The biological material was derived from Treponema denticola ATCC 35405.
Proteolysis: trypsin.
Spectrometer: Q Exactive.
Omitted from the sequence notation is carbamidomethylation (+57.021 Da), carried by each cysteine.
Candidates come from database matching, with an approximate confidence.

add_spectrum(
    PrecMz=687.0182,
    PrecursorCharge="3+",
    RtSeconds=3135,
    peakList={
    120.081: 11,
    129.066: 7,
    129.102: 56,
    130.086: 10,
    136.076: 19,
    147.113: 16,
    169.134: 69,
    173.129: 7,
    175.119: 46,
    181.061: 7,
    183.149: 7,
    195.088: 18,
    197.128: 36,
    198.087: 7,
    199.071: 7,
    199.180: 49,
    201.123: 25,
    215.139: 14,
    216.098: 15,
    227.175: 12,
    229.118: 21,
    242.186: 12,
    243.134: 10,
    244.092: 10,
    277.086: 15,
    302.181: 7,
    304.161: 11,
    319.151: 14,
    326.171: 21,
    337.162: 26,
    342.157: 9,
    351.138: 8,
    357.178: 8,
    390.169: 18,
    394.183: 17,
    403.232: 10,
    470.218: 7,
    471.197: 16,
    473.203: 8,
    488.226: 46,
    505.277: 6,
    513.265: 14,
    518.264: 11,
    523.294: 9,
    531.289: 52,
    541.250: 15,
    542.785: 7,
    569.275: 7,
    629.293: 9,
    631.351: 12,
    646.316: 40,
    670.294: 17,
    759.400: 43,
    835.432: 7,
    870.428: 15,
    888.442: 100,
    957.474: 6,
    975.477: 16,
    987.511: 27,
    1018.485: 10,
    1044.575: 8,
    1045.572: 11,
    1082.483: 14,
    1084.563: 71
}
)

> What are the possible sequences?
LKM[Oxidation]EIESQPVELDQVER (confident, 99%)

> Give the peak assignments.
175.119: y1, 242.186: b2, 304.161: y2, 326.171: int. PVE, 357.178: int. LDQ, 390.169: int. M[Oxidation]EI, 403.232: y3, 518.264: b4, 531.289: y4, 542.785: y9^2, 629.293: y5-NH3, 631.351: b5, 646.316: y5, 759.400: y6, 870.428: y7-H2O, 888.442: y7, 957.474: b8-H2O, 975.477: b8, 987.511: y8, 1084.563: y9

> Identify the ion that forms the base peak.
The signal at m/z 888.442 corresponds to y7, namely the last 7 residues (ELDQVER), charge 1+.

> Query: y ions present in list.
y1, y2, y3, y4, y5, y6, y7, y8 and y9.

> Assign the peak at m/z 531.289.
The ion at m/z 531.289 is y4, corresponding to the last 4 residues (QVER), charge 1+.

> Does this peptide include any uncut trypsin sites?
Yes: after K2 (1 in all).